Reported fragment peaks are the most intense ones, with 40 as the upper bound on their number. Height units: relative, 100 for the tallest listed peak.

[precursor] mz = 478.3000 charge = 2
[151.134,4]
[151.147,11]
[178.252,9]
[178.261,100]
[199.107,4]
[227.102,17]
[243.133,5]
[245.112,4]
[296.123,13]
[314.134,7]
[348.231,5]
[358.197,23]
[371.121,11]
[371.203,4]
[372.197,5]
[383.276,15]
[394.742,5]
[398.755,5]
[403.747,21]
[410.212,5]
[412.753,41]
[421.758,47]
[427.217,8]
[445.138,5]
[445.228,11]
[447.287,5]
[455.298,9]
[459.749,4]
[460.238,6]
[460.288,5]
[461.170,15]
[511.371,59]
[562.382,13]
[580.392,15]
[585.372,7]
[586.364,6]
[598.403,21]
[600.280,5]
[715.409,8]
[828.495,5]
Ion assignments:
- y2-H2O, 243.133
- internal-SPE-H2O, 296.123
- internal-SPE, 314.134
- b6^2, 348.231
- y3, 358.197
- internal-RLI, 383.276
- b7-H2O^2, 403.747
- b7^2, 412.753
- y4-H2O, 427.217
- y4, 445.228
- b4, 511.371
- b5-H2O, 580.392
- b5, 598.403
Candidate peptides:
#1 KRLISPEL (50%)
#2 RILKSPEI (35%)
Measured neutral mass: 954.585 Da

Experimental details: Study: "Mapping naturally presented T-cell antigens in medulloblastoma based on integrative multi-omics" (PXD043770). The origin of the sample is Homo sapiens. The experiment did not involve protease digestion of the sample. Fragmentation: CID; instrument: Orbitrap Fusion Lumos.